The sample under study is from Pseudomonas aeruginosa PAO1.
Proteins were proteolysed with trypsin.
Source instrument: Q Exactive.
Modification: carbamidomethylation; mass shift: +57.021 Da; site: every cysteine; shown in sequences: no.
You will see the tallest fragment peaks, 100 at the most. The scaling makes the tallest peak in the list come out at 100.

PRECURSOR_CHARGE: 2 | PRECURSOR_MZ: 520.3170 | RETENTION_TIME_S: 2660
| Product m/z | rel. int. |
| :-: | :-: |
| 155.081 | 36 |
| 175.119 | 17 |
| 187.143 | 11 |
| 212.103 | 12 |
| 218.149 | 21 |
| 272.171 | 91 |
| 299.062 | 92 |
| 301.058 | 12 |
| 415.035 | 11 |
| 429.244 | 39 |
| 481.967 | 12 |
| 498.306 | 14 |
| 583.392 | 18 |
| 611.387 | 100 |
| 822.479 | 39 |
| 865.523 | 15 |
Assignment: IREVIPNAK (very likely, 90%)
Modifications: none; Molecular formula: C46H82N14O13; Matched intensity: 43%; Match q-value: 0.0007; Protein match: Isocitrate lyase (PA2634, Q9I0K4); Measured neutral mass: 1038.619 Da; Order taken from the database: I1-V4, P6-N7, A8-K9
Annotated peaks: 218.149 y2 +AK, 429.244 y4 +PN, 498.306 b4, 611.387 b5 +I, 822.479 b7 +PN, 583.392 a5